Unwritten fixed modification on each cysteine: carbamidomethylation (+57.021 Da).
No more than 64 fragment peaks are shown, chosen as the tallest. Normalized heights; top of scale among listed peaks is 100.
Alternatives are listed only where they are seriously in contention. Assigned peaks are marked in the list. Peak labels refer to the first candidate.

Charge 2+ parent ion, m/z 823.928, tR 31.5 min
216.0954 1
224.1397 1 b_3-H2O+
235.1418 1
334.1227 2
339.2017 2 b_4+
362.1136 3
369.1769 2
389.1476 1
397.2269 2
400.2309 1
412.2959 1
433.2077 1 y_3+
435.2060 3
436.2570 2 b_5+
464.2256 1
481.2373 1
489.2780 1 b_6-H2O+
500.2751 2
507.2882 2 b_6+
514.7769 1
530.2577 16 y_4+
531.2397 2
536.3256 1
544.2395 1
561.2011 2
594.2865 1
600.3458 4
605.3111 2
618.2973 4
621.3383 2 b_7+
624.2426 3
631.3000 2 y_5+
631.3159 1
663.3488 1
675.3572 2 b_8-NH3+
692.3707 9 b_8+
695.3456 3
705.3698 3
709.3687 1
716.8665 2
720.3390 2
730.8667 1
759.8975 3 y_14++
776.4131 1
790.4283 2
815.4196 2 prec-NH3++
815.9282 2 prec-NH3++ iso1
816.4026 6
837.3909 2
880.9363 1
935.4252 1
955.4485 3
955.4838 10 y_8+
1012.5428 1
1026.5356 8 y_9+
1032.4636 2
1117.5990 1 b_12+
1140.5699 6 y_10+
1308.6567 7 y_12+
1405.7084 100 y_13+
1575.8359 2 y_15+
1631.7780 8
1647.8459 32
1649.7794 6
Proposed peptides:
  AGLPPANAPNLTPEER - 99%
Chemical formula: C71H115N21O24; Monoisotopic mass: 1645.8424 Da; Matched intensity: 59%; Bond coverage: 11 of 15; Source protein: Lipid A 3-O-deacylase PagL (CCNA_03202, A0A0H3CBQ1); Protein's organism: Caulobacter vibrioides; Precursor neutral mass: 1645.841 Da; Stretches of unproven order: P9-L11, E14-R16

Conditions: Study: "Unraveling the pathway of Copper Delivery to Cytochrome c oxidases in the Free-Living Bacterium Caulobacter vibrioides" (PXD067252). Sample origin: Caulobacter vibrioides NA1000. Recorded for this sample: strain: NA1000; material: whole cells. The proteins had been digested by trypsin. The instrument was timsTOF Pro.